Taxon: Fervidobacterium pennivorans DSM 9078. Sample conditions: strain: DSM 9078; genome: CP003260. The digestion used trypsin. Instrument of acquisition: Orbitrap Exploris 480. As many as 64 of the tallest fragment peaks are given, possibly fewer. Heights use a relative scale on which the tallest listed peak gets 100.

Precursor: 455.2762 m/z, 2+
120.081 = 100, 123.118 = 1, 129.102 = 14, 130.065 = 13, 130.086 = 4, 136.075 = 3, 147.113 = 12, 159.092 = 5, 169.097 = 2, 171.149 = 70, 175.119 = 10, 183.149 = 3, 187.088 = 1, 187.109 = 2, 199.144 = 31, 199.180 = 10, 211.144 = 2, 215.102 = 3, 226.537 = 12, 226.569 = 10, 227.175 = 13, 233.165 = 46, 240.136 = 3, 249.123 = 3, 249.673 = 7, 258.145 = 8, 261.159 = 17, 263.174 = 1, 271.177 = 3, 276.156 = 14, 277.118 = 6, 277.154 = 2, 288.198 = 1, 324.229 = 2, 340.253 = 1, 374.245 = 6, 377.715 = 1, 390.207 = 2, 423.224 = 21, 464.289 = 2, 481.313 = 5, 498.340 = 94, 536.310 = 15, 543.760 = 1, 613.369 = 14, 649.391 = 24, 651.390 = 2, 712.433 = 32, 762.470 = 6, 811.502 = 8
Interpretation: FLIIFEK
Assignment confidence: firm, 99%
Mods: none
Chemical formula: C47H72N8O10
Theoretical neutral mass: 908.5371 Da
Explained intensity: 48%
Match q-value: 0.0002
Source protein: Ribosomal RNA small subunit methyltransferase G (rsmG, H9UF05)
Protein positions: 186-192
Protein's organism: Fervidobacterium pennivorans
Observed mass: 908.538 Da
Order taken from the database: none
Assignments: 120.081 (immonium F); 129.102 (y1-H2O); 130.086 (y1-NH3); 147.113 (y1); 199.180 (int(LI-CO)); 227.175 (int(LI)); 233.165 (a2); 249.123 (int(FE-CO)); 258.145 (y2-H2O); 261.159 (b2); 276.156 (y2); 277.118 (int(FE)); 374.245 (b3); 423.224 (y3); 536.310 (y4); 649.391 (y5); 762.470 (y6)